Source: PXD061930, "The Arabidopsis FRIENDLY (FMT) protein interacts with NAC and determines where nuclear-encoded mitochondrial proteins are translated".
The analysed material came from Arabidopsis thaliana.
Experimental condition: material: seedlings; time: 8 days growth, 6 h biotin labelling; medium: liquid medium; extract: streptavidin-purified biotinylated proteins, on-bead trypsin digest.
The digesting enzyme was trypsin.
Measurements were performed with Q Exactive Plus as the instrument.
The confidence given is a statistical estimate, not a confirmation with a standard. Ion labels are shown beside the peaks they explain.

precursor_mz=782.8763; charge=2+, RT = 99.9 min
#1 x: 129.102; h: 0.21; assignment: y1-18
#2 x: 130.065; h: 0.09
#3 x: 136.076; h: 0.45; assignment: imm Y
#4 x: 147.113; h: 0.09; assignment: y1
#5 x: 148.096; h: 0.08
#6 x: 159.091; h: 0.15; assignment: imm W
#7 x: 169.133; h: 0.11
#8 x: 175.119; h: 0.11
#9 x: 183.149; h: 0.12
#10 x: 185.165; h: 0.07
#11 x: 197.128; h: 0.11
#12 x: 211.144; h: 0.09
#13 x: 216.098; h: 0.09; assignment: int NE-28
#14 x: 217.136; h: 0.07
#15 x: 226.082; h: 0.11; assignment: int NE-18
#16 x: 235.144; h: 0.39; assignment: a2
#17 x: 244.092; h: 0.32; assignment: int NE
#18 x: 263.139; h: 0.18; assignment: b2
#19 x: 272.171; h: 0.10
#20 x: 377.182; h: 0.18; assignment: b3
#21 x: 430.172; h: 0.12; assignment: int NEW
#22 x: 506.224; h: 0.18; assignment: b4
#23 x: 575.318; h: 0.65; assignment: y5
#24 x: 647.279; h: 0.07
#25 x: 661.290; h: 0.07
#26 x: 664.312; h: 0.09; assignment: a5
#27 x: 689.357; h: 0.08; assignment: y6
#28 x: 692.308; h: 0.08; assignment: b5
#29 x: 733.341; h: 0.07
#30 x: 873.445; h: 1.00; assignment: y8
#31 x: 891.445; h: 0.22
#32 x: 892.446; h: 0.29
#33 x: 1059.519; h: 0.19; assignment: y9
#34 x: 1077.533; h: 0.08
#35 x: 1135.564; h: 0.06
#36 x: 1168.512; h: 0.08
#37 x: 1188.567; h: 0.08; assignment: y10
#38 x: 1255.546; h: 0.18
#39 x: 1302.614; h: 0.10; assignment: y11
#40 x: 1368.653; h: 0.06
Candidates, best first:
1. YVNEWPSNPPSFK (99%)
Calculated mass: 1563.7358 Da | Share of listed intensity explained: 69% | Cleavages seen: 7 of 12 | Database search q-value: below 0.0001 | From protein: Protein DOWNY MILDEW RESISTANCE 6 (DMR6, Q9FLV0) | Location: 137-149 | Precursor neutral mass: 1563.738 Da